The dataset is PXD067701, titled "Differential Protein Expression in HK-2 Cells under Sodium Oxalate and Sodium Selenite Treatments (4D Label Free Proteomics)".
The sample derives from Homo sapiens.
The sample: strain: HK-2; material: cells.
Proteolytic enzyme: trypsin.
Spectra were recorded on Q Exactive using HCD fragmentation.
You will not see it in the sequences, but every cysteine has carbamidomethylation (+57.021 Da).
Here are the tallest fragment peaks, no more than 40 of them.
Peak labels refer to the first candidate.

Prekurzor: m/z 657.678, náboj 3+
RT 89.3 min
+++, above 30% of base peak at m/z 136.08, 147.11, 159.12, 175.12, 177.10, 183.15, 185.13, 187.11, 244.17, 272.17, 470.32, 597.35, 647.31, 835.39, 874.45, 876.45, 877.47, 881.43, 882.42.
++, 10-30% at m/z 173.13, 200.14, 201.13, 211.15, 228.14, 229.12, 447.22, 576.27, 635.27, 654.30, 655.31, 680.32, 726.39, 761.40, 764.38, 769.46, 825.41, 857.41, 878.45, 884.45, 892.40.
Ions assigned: 147.11 y1+, 447.22 y4+, 576.27 y5+, 647.31 y6+, 185.13 b2+, 597.35 b6+, 857.41 y8-NH3+
Matches: {"IAALEVLEEENLAENADK": "fairly confident, 90%"}
Formula: C84H139N21O33
Calculated monoisotopic mass: 1969.9844 Da
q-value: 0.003
Source protein: Ornithine aminotransferase, mitochondrial (OAT, P04181)
Position in protein: 334-351
Taxon: Homo sapiens
Measured neutral mass: 1970.012 Da
Specificity: one end was not made by the enzyme
Order taken from the database: I1-A2, A3-V6, L7-L12, N15-D17